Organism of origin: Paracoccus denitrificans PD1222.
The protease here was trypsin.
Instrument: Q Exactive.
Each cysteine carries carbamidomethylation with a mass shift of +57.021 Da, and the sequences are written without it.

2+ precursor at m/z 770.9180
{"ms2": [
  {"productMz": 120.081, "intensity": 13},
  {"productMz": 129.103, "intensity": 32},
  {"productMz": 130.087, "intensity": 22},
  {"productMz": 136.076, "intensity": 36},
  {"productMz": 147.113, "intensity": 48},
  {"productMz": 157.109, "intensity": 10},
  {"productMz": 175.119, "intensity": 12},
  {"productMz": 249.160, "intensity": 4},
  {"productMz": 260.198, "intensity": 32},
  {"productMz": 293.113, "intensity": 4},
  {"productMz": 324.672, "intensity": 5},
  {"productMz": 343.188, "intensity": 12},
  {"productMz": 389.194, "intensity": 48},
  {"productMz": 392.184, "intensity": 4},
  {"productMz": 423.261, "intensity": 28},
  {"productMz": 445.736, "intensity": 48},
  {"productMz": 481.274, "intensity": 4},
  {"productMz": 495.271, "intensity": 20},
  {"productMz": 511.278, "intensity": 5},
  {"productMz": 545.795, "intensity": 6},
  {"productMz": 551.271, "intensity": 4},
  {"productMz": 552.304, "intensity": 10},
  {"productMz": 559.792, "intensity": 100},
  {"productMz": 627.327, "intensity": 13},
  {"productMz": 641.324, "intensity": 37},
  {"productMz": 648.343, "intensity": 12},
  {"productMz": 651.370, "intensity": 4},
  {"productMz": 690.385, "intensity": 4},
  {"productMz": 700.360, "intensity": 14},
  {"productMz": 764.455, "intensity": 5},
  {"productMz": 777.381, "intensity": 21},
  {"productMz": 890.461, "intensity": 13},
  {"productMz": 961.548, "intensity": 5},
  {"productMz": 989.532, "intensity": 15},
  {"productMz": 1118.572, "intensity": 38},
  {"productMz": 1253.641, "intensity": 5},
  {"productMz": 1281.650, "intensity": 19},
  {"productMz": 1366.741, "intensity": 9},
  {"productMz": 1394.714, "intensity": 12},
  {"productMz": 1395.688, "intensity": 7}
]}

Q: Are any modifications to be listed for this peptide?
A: No modification to report.

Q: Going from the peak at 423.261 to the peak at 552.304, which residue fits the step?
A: The gap is 129.043, which matches glutamate (E), residue mass 129.043.

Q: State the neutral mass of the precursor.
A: 1539.821 Da [(m/z − 1.00728) × 2].

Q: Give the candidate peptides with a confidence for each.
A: {"RWPAHEIVEYLK": 0.99}

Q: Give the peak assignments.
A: y1-H2O (129.10), y1-NH3 (130.09), immonium Y (136.08), y1 (147.11), y2 (260.20), int. EY (293.11), b2 (343.19), b6++ (389.19), int. VEY (392.18), y3 (423.26), b7++ (445.74), b8++ (495.27), b4 (511.28), y4 (552.30), b9++ (559.79), b10++ (641.32), b5 (648.34), y5 (651.37), y6 (764.46), b6 (777.38), b7 (890.46), b8 (989.53), b9 (1118.57), a10 (1253.64), b10 (1281.65), b11 (1394.71)